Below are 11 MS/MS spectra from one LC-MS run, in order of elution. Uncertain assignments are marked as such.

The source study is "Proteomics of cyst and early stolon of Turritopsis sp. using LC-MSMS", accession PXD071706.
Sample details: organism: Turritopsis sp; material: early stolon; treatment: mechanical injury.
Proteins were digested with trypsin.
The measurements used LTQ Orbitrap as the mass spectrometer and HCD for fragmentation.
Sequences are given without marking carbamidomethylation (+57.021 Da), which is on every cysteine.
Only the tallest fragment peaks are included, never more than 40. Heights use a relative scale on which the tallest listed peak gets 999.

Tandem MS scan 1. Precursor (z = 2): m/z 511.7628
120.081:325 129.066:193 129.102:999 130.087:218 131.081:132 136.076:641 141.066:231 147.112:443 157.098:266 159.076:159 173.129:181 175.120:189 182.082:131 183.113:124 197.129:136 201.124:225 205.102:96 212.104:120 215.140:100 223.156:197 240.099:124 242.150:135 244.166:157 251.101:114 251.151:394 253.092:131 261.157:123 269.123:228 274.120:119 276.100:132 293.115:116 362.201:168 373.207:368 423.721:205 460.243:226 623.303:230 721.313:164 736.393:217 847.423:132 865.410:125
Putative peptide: GTQIYSPEK [fairly high]
Calculated mass: 1021.5080 Da; Explained intensity: 51%; Order taken from the database: G1-T2, P7-E8
Interpreted peaks: y1 = 147.112 | y3 = 373.207 | y4 = 460.243 | y5 = 623.303 | y6 = 736.393 | b2 = 159.076 | y1-H2O = 129.102 | y1-NH3 = 130.087 | y7-NH3 = 847.423 | y7-H2O++ = 423.721 | b2-H2O = 141.066 | b3-H2O = 269.123 | a2 = 131.081 | imm(Y) = 136.076

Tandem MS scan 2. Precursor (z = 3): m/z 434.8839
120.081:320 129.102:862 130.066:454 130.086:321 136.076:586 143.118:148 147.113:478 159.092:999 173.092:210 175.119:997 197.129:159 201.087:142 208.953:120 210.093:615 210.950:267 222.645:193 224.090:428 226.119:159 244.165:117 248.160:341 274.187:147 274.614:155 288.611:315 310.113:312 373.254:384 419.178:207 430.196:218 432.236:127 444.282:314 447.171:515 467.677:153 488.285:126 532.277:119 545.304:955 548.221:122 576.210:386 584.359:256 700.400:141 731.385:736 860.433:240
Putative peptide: unidentified

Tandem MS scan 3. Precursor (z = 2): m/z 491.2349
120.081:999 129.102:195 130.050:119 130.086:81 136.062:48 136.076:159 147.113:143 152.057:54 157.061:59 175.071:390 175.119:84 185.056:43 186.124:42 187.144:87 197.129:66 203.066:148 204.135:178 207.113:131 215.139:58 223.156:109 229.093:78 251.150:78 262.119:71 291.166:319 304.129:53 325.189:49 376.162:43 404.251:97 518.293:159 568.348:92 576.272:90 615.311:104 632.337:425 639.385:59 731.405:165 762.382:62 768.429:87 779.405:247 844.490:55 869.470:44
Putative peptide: DSFNNLSGK [high]
Calculated mass: 980.4563 Da; Explained intensity: 69%; Order taken from the database: D1-S2
Interpreted peaks: y1 = 147.113 | y2 = 204.135 | y3 = 291.166 | y4 = 404.251 | y5 = 518.293 | y6 = 632.337 | y7 = 779.405 | b2 = 203.066 | y1-H2O = 129.102 | y1-NH3 = 130.086 | y2-H2O = 186.124 | y6-NH3 = 615.311 | y7-NH3 = 762.382 | b2-H2O = 185.056 | a2 = 175.071 | internal NN = 229.093 | internal FN = 262.119 | internal FNN = 376.162 | imm(F) = 120.081

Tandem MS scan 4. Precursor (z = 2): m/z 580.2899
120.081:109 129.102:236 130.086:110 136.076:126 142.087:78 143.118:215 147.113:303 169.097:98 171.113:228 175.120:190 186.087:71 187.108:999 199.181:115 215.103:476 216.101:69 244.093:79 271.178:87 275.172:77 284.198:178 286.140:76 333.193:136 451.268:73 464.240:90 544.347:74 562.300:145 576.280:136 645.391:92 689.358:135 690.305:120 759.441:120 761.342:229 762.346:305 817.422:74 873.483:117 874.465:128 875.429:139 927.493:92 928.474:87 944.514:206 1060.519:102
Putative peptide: VDQQINEWK [high]
Calculated mass: 1158.5669 Da; Explained intensity: 41%; Order taken from the database: V1-D2, N6-E7
Interpreted peaks: y1 = 147.113 | y2 = 333.193 | y4 = 576.280 | y5 = 689.358 | y6 = 817.422 | b2 = 215.103 | y1-H2O = 129.102 | y1-NH3 = 130.086 | y7-H2O++ = 464.240 | a2 = 187.108

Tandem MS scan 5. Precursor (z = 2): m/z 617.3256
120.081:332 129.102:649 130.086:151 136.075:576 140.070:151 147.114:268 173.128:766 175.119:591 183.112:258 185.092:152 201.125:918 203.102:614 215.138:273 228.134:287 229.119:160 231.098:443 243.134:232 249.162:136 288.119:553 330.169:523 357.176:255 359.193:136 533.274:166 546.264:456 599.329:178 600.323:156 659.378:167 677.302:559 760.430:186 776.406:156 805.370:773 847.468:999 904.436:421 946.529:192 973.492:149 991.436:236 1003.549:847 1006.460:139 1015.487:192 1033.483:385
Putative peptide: TEGVSTTNLVGR [fairly high]
Calculated mass: 1232.6361 Da; Explained intensity: 31%; Order taken from the database: T1-E2, T7-G11
Interpreted peaks: y1 = 175.119 | y6 = 659.378 | y7 = 760.430 | y8 = 847.468 | y9 = 946.529 | y10 = 1003.549 | b2 = 231.098 | b3 = 288.119 | a2 = 203.102

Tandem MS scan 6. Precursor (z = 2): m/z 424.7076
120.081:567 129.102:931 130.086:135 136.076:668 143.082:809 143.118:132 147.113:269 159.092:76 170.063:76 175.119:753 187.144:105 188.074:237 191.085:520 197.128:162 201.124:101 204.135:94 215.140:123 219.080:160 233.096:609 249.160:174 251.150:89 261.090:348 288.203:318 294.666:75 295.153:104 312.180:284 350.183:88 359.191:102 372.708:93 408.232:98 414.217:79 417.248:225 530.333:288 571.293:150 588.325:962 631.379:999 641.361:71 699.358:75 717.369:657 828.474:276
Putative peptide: unknown

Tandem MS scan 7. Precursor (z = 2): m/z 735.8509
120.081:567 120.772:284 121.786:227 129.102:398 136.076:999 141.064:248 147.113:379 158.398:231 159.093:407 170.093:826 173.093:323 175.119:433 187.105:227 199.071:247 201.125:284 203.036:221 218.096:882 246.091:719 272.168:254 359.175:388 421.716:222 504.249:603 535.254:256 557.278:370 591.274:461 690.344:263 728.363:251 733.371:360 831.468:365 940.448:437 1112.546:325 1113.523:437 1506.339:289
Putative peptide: NMLTASYVSPEMK [high]
Calculated mass: 1469.6894 Da; Explained intensity: 44%; Order taken from the database: N1-M2, T4-A5, S6-Y7, P10-M12
Interpreted peaks: y1 = 147.113 | y4 = 504.249 | y5 = 591.274 | y6 = 690.344 | y8 = 940.448 | b2 = 246.091 | b3 = 359.175 | y1-H2O = 129.102 | a2 = 218.096 | internal TA = 173.093 | imm(Y) = 136.076

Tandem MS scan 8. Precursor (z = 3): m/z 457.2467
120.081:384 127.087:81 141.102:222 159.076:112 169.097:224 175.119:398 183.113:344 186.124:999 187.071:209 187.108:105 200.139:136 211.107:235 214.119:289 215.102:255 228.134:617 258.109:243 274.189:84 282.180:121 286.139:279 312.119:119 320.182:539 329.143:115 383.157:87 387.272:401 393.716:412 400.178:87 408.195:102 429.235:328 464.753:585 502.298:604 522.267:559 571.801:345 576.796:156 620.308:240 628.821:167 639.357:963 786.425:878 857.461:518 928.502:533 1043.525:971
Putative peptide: INVDAAFHDLVR [high]
Calculated mass: 1368.7150 Da; Explained intensity: 89%; Order taken from the database: none
Interpreted peaks: y1 = 175.119 | y2 = 274.189 | y3 = 387.272 | y4 = 502.298 | y5 = 639.357 | y5++ = 320.182 | y6 = 786.425 | y6++ = 393.716 | y7 = 857.461 | y7++ = 429.235 | y8 = 928.502 | y8++ = 464.753 | y9 = 1043.525 | y9++ = 522.267 | y10++ = 571.801 | y11++ = 628.821 | b2 = 228.134 | y11-NH3++ = 620.308 | b2-NH3 = 211.107 | a2 = 200.139 | internal DA-CO = 159.076 | internal NV-CO = 186.124 | internal DA = 187.071 | internal VD-CO = 187.108 | internal NV = 214.119 | internal VD = 215.102 | internal DAA = 258.109 | internal VDA = 286.139 | internal NVD = 329.143 | imm(F) = 120.081

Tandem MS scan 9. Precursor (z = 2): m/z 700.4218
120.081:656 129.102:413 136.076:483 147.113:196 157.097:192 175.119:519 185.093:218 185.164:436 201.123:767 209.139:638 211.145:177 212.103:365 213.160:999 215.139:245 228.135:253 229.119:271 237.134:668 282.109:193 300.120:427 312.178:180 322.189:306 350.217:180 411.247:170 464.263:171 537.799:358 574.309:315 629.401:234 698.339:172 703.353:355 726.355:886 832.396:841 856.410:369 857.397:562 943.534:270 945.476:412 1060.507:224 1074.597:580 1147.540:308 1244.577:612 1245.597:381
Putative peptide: VLIPNYAAGAIIGK [medium]
Interpreted peaks: y1 = 147.113 | y7 = 629.401 | y11 = 1074.597 | y11++ = 537.799 | b2 = 213.160 | y1-H2O = 129.102 | a2 = 185.164 | imm(Y) = 136.076
Probably co-isolated: HVINFDMPSDIEEYVHR [z=3] - y1 = 175.119 | b2 = 237.134 | y2 = 312.178 | b3 = 350.217 | y3 = 411.247 | b4 = 464.263 | y4 = 574.309 | y5 = 703.353 | b6 = 726.355 | y6 = 832.396 | b7 = 857.397 | y7 = 945.476 | y8 = 1060.507 | y9 = 1147.540

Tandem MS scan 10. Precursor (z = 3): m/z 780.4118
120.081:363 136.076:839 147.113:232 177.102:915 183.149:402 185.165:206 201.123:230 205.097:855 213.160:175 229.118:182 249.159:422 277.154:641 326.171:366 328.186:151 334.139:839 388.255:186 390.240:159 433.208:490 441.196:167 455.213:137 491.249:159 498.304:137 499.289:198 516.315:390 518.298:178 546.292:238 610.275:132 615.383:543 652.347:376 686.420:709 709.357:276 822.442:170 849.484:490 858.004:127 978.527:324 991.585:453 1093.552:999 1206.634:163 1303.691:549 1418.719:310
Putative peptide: no confident match

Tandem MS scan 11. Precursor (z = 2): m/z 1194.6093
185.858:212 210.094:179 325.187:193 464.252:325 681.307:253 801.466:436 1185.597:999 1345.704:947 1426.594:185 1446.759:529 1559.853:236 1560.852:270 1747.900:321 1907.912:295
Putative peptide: QPVGVCGMITPWNFPLAMITR [fairly high]
Calculated mass: 2387.1952 Da; Explained intensity: 89%; Order taken from the database: Q1-V3, G4-V5, G7-M8, P11-F14, P15-R21
Interpreted peaks: y7 = 801.466 | y11 = 1345.704 | y12 = 1446.759 | y13 = 1559.853 | y15 = 1747.900 | y16 = 1907.912 | b3 = 325.187 | b5-NH3 = 464.252 | b7-NH3 = 681.307 | precursor-H2O++ = 1185.597 | y13 13C = 1560.852